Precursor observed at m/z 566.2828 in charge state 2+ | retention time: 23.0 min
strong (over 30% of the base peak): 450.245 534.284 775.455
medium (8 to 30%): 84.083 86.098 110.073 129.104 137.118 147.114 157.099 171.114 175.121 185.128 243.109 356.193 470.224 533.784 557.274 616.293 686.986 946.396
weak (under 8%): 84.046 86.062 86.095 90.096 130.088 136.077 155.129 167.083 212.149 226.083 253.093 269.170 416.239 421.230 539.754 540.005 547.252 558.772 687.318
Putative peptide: R[Label:13C(6)15N(4)]STDVM[Oxidation]FGGK[Label:13C(6)15N(2)] 0.80; alternatively another sequence or form 0.20
Matched peaks: 534.28 parent-CH4SO++, 137.12 y1-H2O+, 557.27 parent-H2O++, 470.22 b4+, 269.17 y3+, 155.13 y1+, 212.15 y2+, 416.24 y4+

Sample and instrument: The sample analysed here came from Drosophila melanogaster. Sample details: strain: S2R+; material: cells; silac mix: Hakai knockdown (heavy) vs lacZ control knockdown (light), forward. Digestion: trypsin. Spectra were recorded on Q Exactive Plus using HCD fragmentation.